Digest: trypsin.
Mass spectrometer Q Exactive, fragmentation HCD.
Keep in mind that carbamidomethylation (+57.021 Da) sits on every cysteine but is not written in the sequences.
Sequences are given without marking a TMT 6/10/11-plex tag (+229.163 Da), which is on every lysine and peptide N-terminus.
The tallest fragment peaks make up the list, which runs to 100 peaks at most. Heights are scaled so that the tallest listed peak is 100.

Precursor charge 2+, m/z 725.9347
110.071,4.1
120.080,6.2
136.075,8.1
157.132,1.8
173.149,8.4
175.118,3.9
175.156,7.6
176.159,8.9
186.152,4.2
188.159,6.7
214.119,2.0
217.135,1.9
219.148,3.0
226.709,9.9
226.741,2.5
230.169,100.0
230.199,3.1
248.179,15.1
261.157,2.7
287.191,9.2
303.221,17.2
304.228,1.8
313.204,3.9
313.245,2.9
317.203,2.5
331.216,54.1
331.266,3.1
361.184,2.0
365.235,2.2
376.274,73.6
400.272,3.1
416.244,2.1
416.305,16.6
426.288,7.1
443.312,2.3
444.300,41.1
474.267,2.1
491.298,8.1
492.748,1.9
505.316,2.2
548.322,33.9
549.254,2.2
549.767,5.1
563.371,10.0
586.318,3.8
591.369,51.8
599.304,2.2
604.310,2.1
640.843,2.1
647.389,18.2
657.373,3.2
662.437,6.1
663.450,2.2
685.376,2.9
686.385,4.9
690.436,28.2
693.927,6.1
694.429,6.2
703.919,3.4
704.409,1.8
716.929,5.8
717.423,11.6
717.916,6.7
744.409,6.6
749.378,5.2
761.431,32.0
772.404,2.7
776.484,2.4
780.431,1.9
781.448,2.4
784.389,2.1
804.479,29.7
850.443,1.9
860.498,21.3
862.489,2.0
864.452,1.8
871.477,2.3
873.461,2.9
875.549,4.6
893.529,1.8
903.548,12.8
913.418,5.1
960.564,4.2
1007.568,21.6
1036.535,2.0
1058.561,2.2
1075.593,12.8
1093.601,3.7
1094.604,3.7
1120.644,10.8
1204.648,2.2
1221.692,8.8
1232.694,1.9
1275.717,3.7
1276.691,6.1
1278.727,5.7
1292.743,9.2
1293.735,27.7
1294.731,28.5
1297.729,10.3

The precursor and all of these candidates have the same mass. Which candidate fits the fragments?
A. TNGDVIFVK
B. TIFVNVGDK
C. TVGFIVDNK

The answer is B.

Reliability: near certain
What each peak is:
immonium F: 120.080
internal VN: 214.119
cleaved tag: 230.169
internal IF: 261.157
a(1): 303.221
a(1) M+1: 304.228
b(1): 331.216
internal FVN: 361.184
y(1): 376.274
a(2): 416.305
b(2)-H2O: 426.288
b(2): 444.300
internal IFVN: 474.267
y(2): 491.298
y(3): 548.322
a(3): 563.371
b(3): 591.369
y(4): 647.389
a(4): 662.437
a(4) M+1: 663.450
b(4): 690.436
precursor-H2O++: 716.929
precursor-NH3++: 717.423
precursor-NH3++ M+1: 717.916
y(5)-NH3: 744.409
y(5): 761.431
a(5): 776.484
b(5): 804.479
y(6): 860.498
a(6): 875.549
b(6): 903.548
b(7): 960.564
y(7): 1007.568
b(8)-NH3: 1058.561
b(8): 1075.593
y(8): 1120.644